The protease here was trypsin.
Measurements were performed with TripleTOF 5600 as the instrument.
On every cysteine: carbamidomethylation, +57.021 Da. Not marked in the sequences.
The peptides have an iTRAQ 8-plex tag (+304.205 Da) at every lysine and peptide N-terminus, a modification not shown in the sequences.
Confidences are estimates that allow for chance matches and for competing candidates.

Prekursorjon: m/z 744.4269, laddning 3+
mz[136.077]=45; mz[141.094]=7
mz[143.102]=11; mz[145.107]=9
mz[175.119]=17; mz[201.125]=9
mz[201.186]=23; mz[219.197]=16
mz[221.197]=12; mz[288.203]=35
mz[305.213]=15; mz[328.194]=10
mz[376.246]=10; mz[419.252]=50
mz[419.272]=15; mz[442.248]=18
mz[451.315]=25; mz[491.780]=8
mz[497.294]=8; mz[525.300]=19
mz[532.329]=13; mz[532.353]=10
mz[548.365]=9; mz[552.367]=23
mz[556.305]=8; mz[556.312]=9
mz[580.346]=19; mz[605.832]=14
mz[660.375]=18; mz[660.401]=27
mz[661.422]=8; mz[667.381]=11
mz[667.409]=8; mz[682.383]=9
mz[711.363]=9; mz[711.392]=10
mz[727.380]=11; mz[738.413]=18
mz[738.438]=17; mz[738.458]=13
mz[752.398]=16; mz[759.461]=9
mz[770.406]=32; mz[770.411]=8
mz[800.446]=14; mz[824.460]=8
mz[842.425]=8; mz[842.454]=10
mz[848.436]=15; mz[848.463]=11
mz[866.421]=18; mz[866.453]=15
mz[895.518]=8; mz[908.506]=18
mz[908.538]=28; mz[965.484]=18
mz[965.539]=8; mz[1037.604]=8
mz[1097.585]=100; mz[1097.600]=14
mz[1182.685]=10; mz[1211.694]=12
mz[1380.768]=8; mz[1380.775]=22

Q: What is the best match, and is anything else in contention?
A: NHVDLVDLLGIADTK
Probability: 99%

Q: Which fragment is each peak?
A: tag ion at 305.213; b3^2 at 328.194; b1 at 419.252; b5^2 at 442.248; y1 at 451.315; b6^2 at 491.780; y2 at 552.367; b2 at 556.312; b8^2 at 605.832; y3 at 667.381; b10-17^2 at 682.383; y4 at 738.438; b4-18 at 752.398; b4 at 770.411; b5-17 at 866.453; y6 at 908.538; b6-17 at 965.539; b7 at 1097.585; b10 at 1380.775

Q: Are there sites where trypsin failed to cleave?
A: No missed cleavages.

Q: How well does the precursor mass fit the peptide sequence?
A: Theoretical m/z = 744.4334, thus error = -8.7 ppm.